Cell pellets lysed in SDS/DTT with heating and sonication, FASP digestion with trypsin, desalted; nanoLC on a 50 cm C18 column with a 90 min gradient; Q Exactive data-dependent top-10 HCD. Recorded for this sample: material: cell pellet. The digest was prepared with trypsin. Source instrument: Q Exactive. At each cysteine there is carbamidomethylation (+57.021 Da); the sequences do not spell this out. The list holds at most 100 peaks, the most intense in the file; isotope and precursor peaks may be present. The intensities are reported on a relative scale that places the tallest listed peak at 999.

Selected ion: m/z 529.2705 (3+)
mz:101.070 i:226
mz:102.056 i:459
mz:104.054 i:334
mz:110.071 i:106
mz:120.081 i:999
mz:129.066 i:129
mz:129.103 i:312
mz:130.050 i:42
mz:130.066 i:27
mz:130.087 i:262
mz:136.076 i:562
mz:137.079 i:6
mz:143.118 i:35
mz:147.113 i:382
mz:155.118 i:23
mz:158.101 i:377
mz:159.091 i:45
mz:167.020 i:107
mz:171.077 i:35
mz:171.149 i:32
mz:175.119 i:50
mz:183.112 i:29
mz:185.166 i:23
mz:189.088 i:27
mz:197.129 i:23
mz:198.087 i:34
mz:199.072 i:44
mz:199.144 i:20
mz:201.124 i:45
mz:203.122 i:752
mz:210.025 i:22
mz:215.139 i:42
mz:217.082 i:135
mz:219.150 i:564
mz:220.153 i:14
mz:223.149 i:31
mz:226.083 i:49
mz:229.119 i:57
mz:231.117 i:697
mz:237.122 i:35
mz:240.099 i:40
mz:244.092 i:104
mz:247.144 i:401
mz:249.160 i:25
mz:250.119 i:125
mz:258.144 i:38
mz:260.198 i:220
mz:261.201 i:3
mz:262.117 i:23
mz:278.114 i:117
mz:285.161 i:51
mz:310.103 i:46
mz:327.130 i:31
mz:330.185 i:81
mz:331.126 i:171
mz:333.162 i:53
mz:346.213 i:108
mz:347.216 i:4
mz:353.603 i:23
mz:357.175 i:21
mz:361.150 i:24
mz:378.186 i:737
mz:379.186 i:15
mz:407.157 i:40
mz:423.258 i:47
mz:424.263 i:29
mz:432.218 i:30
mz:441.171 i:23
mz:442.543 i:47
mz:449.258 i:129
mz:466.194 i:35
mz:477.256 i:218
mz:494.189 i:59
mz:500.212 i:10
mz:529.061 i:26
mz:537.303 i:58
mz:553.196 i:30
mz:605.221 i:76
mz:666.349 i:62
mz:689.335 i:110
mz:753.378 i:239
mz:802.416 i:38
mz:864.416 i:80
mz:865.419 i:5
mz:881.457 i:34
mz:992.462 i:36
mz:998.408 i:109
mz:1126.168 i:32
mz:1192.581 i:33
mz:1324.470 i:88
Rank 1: MVFVVEQSENYIK, probability 99%
Formula: C72H112N16O22S
Calculated mass: 1584.7858 Da
Matched intensity: 79%
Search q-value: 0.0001
Protein match: Elongation factor P (efp, A0A0B7GVF3)
Residues the ladder does not order: M1-V2, V5-Q7
Peak assignments:
immonium Q: 101.070
immonium E: 102.056
immonium M: 104.054
immonium F: 120.081
y1-H2O: 129.103
y1-NH3: 130.087
immonium Y: 136.076
immonium Y isotope: 137.079
y1: 147.113
int(VV-CO): 171.149
int(SE-CO): 189.088
int(SE-H2O): 199.072
int(VV): 199.144
int(VE-CO): 201.124
a2: 203.122
int(SE): 217.082
int(VF-CO): 219.150
int(VF-CO) isotope: 220.153
int(EN-H2O): 226.083
int(VE): 229.119
b2: 231.117
int(EN): 244.092
int(VF): 247.144
int(NY-CO): 250.119
y2: 260.198
y2 isotope: 261.201
int(NY): 278.114
int(SEN): 331.126
int(VFV): 346.213
int(VFV) isotope: 347.216
int(VEQ): 357.175
b3: 378.186
b3 isotope: 379.186
int(ENY): 407.157
y3: 423.258
y3 isotope: 424.263
y7-H2O++: 432.218
a4: 449.258
b4: 477.256
int(SENY): 494.189
y4: 537.303
y5: 666.349
y6: 753.378
y7-NH3: 864.416
y7-NH3 isotope: 865.419
y8-H2O: 992.462